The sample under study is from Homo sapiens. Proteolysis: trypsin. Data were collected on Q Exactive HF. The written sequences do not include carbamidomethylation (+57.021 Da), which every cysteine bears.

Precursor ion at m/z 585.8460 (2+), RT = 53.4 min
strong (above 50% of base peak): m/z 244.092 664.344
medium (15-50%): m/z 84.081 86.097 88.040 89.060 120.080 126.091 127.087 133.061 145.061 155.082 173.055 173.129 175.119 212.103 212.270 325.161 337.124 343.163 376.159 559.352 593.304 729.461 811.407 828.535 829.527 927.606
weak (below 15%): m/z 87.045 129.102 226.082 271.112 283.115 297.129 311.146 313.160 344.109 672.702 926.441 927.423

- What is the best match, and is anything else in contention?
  {"DQVVK(+42.01)TIGLR": "99%"}

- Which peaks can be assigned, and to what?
  244.09 is b_2 | 828.54 is y_7 | 729.46 is y_6 | 559.35 is y_5 | 175.12 is y_1 | 927.61 is y_8 | 126.09 is Imm-K(ac)-NH3 | 343.16 is b_3 | 86.10 is Imm-L/I | 88.04 is a_1 | 226.08 is b_2-H2O